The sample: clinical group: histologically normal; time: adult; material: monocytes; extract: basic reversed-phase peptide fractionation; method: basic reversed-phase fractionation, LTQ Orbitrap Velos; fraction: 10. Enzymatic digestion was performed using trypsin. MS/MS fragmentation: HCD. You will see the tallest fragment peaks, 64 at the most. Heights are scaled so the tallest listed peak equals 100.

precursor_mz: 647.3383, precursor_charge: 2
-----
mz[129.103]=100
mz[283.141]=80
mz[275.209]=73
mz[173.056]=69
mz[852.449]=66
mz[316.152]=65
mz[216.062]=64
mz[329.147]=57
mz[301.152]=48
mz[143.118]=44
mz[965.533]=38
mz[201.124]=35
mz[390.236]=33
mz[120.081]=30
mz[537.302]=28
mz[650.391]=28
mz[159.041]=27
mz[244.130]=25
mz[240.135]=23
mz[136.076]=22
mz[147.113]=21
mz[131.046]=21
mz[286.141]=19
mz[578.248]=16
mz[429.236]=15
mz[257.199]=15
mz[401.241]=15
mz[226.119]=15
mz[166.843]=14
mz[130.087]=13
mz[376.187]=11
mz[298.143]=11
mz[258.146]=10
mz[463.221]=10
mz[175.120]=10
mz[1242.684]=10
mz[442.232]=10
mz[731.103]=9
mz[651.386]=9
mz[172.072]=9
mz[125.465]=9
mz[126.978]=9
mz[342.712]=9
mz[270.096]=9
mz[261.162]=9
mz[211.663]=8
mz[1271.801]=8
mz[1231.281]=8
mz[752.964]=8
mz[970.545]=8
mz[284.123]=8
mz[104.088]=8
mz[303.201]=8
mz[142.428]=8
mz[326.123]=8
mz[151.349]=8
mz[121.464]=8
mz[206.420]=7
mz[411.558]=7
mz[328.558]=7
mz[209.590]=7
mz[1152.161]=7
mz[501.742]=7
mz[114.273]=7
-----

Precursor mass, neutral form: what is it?
By the relation M = (m/z − 1.00728) × 2, M is 1292.662 Da.

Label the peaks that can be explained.
y1-H2O at 129.103, y2 at 275.209, y7 at 852.449, int. ISD at 316.152, b2 at 216.062, b3 at 329.147, a3 at 301.152, y8 at 965.533, y3 at 390.236, immonium F at 120.081, y4 at 537.302, y5 at 650.391, b1 at 159.041, y1 at 147.113, a1 at 131.046, int. IISD at 429.236, y2-H2O at 257.199, y1-NH3 at 130.087, int. DIF at 376.187, int. ISD-H2O at 298.143, int. SDIF at 463.221, b4 at 442.232

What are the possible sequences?
1. (+43.01)-DGIISDIFDKK - 0.99

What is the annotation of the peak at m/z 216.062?
m/z: 216.062 | Ion: b2 | Description: the first 2 residues (DG), charge 1+

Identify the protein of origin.
Interferon-induced, double-stranded RNA-activated protein kinase (EIF2AK2, P19525), residues 500 to 510.

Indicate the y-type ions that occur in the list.
y1, y2, y3, y4, y5, y7 and y8.

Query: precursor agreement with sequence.
Calc. m/z 647.3379, error +0.6 ppm.